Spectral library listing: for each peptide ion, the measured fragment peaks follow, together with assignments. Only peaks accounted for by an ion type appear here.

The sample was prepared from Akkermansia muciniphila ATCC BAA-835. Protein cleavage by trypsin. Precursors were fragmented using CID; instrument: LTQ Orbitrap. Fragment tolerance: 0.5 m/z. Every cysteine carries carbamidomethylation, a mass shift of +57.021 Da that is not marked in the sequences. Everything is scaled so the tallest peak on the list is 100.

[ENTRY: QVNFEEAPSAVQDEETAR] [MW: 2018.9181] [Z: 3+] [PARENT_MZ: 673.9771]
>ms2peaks
m/z=424.53, I=16 y7++
m/z=476.18, I=13 y4
m/z=528.14, I=48 b10-H2O++
m/z=536.99, I=27 b10++
m/z=586.48, I=100 b11++
m/z=601.90, I=43 y11++
m/z=637.37, I=22 y12++
m/z=650.51, I=27 b12++
m/z=701.64, I=10 y13++
m/z=720.25, I=48 y6
m/z=747.08, I=30 b6
m/z=818.08, I=82 b7
m/z=819.16, I=16 b7 M+1
m/z=837.26, I=24 b15++
m/z=848.39, I=54 y7
m/z=878.89, I=57 b16-H2O++
m/z=887.81, I=37 b16++ or y16-H2O++
m/z=914.25, I=29 b17-H2O++
m/z=947.26, I=22 y8
m/z=1073.19, I=35 b10
m/z=1172.30, I=19 b11
END
Certainty: 0.90

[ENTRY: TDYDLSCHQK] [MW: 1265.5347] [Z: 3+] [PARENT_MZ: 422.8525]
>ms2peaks
m/z=188.96, I=5 a2
m/z=216.95, I=12 b2
m/z=275.10, I=1 y2
m/z=386.64, I=10 y6++
m/z=444.33, I=7 y7++
m/z=494.99, I=2 b4
m/z=525.96, I=100 y8++
m/z=583.46, I=26 y9++
m/z=659.21, I=2 y5
m/z=772.22, I=2 y6
END
Certainty: 0.99